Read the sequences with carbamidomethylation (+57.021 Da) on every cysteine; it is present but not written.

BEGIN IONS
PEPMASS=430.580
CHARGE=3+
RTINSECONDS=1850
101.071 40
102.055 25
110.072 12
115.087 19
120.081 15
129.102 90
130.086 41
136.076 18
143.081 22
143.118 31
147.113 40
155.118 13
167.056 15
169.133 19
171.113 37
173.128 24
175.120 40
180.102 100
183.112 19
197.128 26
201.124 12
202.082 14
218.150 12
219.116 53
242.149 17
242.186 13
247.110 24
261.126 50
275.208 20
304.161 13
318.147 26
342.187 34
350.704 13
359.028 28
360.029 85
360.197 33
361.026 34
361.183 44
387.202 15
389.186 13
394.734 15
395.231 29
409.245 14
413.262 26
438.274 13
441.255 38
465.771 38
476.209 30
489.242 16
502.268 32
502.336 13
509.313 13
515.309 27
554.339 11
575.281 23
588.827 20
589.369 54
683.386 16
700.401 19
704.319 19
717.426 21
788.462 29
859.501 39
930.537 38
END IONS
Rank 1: IM(+15.99)VAAAQSNLKK - 99%
Molecular formula: C55H100N16O17S; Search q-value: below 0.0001; Species: Marchantia polymorpha; Observed mass: 1288.718 Da
Labelled peaks: Q immonium at 101.071, y1-H2O at 129.102, y1-NH3 at 130.086, y1 at 147.113, b2-CH4SO at 197.128, internal-VAA at 242.149, b2 at 261.126, y2 at 275.208, internal-M(+15.99)VA at 318.147, b3-H2O at 342.187, y6-NH3^2+ at 350.704, b3 at 360.197, internal-M(+15.99)VAA at 389.186, y7^2+ at 394.734, precursor-CH4SO^3+ at 409.245, b5-CH4SO at 438.274, y9^2+ at 465.771, b5 at 502.268, y4 at 502.336, b6-CH4SO at 509.313, y10^2+ at 515.309, y11^2+ at 588.827, y5 at 589.369, y6-NH3 at 700.401, y6 at 717.426, y7 at 788.462, y8 at 859.501, y9 at 930.537

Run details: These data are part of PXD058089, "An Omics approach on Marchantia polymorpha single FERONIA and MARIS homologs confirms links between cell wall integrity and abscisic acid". The sample comes from Marchantia polymorpha. The sample: run type: fraction series; material: thallus with rhizoids; pooled conditions: Tak-1, Tak-2, Mpfer-1, Mpmri-1; extract: strong cation exchange fractionation; fraction: SCX fraction 8. Proteins were cut into peptides with trypsin. Instrument used: Q Exactive Plus. Fragmentation used: HCD.